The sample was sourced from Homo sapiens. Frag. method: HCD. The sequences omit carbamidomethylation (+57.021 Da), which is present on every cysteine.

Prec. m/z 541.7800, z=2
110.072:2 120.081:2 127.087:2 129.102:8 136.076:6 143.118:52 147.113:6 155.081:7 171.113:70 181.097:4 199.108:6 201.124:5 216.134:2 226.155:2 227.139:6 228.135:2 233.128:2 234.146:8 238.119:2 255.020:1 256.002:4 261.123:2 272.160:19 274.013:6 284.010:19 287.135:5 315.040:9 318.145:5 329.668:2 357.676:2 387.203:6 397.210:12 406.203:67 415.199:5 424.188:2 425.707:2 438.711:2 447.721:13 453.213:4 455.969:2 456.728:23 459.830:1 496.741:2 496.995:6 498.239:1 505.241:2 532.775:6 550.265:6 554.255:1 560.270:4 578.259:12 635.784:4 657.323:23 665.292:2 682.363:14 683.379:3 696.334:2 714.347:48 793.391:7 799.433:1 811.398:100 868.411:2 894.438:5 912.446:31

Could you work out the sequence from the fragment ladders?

The neutral mass is 1081.545 Da for the 2+ precursor at m/z 541.7800.

The y series is read from the C-terminus and starts from water plus a proton (19.018):
y1 147.113: +128.095 = K
y2 234.146: +87.033 = S
y3 397.210: +163.064 = Y
y4 560.270: +163.060 = Y
y5 657.323: +97.053 = P
y6 714.347: +57.024 = G
y7 811.398: +97.051 = P
y8 912.446: +101.048 = T
From the end of the y ladder to the whole peptide (MH+): 170.11 = possibly A + V, or G + L/I (order not shown)

For the b series, read from the N-terminus and start from a proton (1.007):
b2 171.113: +170.106 = possibly A + V, or G + L/I (order not shown)
b3 272.160: +101.047 = T

These singly charged ions give only part of the sequence: <170.106>TPGPYYSK.

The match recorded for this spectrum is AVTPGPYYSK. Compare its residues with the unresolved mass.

Gap 170.106 -> AV (170.106)
Peptide mass: 1081.544 Da (calculated).

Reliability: near certain, 99%
Peak identities: 147.113 (y1); 234.146 (y2); 397.210 (y3); 560.270 (y4); 657.323 (y5); 714.347 (y6); 357.676 (y6++); 811.398 (y7); 406.203 (y7++); 912.446 (y8); 456.728 (y8++); 171.113 (b2); 272.160 (b3); 129.102 (y1-H2O); 216.134 (y2-H2O); 696.334 (y6-H2O); 793.391 (y7-H2O); 894.438 (y8-H2O); 447.721 (y8-H2O++); 143.118 (a2); 532.775 (prec-H2O++); 127.087 (int PG-CO); 155.081 (int PG); 181.097 (int TP-H2O); 199.108 (int TP); 201.124 (int VT); 233.128 (int PY-CO); 261.123 (int PY); 318.145 (int GPY); 415.199 (int PGPY); 424.188 (int PYY); 578.259 (int PGPYY); 665.292 (int PGPYYS); 136.076 (immonium Y)